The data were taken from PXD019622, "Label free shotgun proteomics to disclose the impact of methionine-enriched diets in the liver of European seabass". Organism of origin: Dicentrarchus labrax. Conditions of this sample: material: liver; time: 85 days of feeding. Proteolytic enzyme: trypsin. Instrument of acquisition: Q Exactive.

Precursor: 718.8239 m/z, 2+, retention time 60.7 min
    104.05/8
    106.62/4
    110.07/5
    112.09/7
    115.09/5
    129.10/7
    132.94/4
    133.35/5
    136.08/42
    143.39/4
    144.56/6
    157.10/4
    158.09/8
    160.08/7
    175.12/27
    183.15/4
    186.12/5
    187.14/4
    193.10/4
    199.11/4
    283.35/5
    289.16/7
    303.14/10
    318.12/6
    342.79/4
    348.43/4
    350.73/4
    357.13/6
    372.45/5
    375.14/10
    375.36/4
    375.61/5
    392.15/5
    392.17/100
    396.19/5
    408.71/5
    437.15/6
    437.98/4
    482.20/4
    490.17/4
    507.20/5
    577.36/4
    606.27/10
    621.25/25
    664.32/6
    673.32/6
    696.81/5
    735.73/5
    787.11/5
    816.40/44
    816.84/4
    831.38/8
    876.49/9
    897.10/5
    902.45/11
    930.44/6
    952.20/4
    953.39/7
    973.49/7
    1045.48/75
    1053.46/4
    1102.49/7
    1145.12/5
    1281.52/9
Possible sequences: {"C(pyrocam)TGYRPIVDGC(cam)R": "70%"}
Neutral mass: 1435.633 Da
Identified fragments: 112.09 [R-NH3 immonium]; 136.08 [Y immonium]; 158.09 [y1-NH3]; 175.12 [y1]; 318.12 [y2-NH3]; 375.14 [y3-NH3]; 392.17 [y3]; 408.71 [y7++]; 490.17 [y4-NH3]; 507.20 [y4]; 606.27 [y5]; 621.25 [b5]; 816.40 [y7]; 831.38 [b7]; 902.45 [a8]; 930.44 [b8]; 1045.48 [b9]; 1102.49 [b10]